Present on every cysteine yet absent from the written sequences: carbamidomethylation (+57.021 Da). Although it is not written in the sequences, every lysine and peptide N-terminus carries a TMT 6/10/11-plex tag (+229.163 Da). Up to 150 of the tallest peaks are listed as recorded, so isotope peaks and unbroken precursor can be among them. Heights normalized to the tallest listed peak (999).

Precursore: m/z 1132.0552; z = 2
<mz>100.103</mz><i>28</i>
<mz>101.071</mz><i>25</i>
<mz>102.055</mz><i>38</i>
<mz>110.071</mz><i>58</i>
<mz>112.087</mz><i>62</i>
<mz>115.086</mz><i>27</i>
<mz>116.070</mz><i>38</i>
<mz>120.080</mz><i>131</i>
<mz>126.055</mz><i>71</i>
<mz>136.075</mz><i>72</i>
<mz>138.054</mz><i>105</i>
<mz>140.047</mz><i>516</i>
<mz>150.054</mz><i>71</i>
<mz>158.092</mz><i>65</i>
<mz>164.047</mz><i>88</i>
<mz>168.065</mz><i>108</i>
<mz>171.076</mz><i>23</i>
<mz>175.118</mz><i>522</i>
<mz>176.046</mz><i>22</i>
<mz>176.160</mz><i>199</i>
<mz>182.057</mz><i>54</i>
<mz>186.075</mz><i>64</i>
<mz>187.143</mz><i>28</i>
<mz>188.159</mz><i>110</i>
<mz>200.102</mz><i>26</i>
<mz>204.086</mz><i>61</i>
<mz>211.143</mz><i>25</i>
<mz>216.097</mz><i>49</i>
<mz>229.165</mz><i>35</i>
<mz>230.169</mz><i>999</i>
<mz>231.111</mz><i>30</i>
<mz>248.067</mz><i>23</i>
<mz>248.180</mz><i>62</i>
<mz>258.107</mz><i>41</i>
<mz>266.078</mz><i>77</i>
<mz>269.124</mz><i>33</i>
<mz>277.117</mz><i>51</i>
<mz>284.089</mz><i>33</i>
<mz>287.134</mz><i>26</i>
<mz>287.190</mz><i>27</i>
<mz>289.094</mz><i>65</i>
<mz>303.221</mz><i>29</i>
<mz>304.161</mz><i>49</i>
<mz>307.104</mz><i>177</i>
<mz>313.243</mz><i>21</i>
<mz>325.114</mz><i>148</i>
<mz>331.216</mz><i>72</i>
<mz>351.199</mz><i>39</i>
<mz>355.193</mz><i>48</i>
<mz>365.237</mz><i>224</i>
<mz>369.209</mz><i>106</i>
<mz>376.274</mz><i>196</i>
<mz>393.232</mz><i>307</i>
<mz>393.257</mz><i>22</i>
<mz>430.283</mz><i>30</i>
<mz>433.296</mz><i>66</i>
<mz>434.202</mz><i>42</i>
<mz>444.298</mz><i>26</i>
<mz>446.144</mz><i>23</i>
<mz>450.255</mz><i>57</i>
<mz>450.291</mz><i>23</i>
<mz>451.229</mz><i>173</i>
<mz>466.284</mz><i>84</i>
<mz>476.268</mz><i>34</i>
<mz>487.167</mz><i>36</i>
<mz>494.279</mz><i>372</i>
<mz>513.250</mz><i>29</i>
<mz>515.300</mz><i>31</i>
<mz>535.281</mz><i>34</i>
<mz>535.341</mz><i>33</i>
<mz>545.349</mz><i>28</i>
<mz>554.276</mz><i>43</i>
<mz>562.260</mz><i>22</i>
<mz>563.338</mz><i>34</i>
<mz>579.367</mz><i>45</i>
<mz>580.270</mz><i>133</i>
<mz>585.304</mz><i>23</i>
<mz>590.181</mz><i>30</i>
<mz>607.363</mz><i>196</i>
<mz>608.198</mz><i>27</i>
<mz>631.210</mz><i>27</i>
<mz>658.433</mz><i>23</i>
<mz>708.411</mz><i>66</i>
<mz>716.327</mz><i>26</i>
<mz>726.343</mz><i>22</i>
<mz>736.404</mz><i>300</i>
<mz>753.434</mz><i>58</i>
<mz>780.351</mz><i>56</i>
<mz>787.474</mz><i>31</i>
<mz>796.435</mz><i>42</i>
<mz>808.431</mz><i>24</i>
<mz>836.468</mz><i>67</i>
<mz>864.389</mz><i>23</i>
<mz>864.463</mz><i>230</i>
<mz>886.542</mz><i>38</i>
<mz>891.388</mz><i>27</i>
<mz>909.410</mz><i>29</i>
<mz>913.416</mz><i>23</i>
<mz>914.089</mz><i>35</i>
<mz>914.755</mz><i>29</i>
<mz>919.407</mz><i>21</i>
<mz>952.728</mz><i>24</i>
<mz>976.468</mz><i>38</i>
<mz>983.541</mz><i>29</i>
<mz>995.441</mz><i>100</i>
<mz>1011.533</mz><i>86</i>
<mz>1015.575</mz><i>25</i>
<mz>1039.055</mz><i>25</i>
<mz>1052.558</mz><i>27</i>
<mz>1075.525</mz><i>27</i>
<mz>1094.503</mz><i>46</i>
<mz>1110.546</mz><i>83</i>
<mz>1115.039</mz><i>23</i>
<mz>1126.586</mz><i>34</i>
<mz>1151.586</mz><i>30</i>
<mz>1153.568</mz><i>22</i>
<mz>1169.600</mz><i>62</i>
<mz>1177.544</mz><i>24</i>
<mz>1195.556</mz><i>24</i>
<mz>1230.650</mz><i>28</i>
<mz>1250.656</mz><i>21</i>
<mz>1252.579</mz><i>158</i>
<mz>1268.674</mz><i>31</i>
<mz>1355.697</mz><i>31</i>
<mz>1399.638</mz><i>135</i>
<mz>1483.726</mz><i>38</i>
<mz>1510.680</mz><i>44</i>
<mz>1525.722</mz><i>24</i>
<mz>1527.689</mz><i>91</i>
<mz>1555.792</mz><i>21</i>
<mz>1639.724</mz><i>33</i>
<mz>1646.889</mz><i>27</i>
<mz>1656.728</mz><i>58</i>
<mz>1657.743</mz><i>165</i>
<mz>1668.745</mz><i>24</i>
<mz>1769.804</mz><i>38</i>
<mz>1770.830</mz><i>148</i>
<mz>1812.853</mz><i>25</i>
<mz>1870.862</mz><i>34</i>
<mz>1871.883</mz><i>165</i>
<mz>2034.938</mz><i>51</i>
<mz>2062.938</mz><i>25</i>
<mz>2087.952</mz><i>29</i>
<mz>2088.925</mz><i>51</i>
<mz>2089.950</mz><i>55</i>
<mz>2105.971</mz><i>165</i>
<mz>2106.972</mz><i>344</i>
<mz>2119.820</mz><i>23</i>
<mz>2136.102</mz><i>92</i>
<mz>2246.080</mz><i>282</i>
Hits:
* YTLEQFGTVSQAEEFER, high
Molecular formula: C98[13C]4H152N23[15N]O34
Matched intensity: 46%
Protein match: BTB domain-containing protein (NEMVEDRAFT_v1g205849, A7S2N5)
Protein's organism: Nematostella vectensis
Precursor neutral mass: 2262.096 Da
Residues whose order the peaks leave open: A12-E13
Matched peaks:
175.118: y_1
304.161: y_2
451.229: y_3
580.270: y_4
780.351: y_6
995.441: y_8
1094.503: y_9
1195.556: y_10
1252.579: y_11
1399.638: y_12
1527.689: y_13
1656.728: y_14
1870.862: y_16
393.232: b_1
494.279: b_2
607.363: b_3
736.404: b_4
864.463: b_5
1011.533: b_6
1169.600: b_8
1268.674: b_9
1355.697: b_10
158.092: y_1-NH3
287.134: y_2-NH3
434.202: y_3-NH3
562.260: y_4-H2O
891.388: y_7-NH3
1177.544: y_10-H2O
1510.680: y_13-NH3
1639.724: y_14-NH3
476.268: b_2-H2O
1151.586: b_8-H2O
1250.656: b_9-H2O
365.237: a_1
466.284: a_2
579.367: a_3
708.411: a_4
836.468: a_5
983.541: a_6
101.071: Imm-Q
102.055: Imm-E
112.087: Imm-R-NH3
120.080: Imm-F
136.075: Imm-Y
230.169: whole tag

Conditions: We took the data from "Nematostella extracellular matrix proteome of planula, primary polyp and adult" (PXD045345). The sample was obtained from Nematostella vectensis. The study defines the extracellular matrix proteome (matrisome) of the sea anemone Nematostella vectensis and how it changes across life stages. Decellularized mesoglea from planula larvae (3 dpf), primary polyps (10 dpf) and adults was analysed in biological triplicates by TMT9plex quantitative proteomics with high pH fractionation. Sample details: material: decellularized mesoglea (extracellular matrix). Cleavage enzyme: trypsin. Measured on Q Exactive.